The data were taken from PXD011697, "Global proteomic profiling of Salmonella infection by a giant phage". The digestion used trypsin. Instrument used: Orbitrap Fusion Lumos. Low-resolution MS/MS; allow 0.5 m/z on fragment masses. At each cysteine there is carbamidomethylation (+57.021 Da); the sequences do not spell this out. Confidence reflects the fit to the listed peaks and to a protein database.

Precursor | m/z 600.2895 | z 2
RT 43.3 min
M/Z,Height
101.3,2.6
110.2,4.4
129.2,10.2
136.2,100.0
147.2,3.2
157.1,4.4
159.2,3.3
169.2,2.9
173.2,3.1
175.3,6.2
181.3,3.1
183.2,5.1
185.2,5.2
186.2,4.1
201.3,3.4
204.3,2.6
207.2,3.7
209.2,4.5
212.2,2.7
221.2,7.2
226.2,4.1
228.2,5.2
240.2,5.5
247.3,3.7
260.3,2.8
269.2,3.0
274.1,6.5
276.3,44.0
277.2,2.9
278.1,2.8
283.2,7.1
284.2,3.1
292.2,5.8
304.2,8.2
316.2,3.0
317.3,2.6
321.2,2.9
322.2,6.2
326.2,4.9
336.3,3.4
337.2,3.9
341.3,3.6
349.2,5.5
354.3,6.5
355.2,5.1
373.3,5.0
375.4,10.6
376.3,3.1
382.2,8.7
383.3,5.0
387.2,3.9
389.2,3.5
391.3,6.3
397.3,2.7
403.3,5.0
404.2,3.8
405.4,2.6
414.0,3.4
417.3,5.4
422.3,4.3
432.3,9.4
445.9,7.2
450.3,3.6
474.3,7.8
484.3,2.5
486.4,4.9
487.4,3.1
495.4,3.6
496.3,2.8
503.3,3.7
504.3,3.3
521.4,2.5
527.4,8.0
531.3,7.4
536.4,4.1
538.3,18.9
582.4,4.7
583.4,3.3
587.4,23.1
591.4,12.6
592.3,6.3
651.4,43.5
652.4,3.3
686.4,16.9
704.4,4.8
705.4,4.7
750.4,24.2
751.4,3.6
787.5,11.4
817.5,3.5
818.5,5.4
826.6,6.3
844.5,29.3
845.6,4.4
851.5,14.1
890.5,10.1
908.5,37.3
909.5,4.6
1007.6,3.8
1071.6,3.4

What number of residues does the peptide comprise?
Length: 11 residues.

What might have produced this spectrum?
GAYGTVIM[Oxidation]DTR
Reliability: 99%

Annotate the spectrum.
136.2: immonium Y, 276.3: y_2+, 651.4: y_5+, 908.5: y_8+, 750.4: y_6+, 538.3: y_4+, 851.5: y_7+, 591.4: p-H2O++, 129.2: b_2+, 890.5: y_8-H2O+, 432.3: b_5-H2O+, 531.3: b_6-H2O+, 274.1: b_3-H2O+, 391.3: y_3+, 175.3: y_1+, 292.2: b_3+, 349.2: b_4+, 909.5: y_8+ isotope, 157.1: y_1-H2O+, 1007.6: b_10-H2O+, 751.4: y_6+ isotope, 450.3: b_5+, 1071.6: y_9+, 652.4: y_5+ isotope, 321.2: a_4+

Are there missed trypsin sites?
Missed cleavages: none.

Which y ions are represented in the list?
y1, y2, y3, y4, y5, y6, y7, y8 and y9.